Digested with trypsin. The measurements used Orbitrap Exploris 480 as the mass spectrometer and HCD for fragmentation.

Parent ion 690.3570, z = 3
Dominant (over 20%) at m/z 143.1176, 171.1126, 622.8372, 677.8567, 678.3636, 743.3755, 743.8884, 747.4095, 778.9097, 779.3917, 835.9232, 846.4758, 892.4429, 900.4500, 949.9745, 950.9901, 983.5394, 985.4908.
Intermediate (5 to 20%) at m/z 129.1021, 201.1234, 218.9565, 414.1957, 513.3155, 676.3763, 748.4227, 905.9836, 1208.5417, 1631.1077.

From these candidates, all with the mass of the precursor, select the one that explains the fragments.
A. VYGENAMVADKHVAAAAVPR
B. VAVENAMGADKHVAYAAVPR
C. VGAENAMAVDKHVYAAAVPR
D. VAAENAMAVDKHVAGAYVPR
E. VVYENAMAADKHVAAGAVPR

B: VAVENAMGADKHVAYAAVPR. b and y ions matched to peaks: 3 for A, 13 for B, 6 for C, 3 for D and 1 for E.

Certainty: near certain
Ion assignments: 143.1176: a2, 171.1126: b2, 414.1957: int(AVEN), 513.3155: y5, 676.3763: y6, 677.8567: y13²⁺, 678.3636: y13²⁺ M+1, 743.3755: y14²⁺, 747.4095: y7, 778.9097: y15²⁺, 835.9232: y16²⁺, 846.4758: y8, 900.4500: y17²⁺, 949.9745: y18²⁺, 983.5394: y9, 985.4908: y19²⁺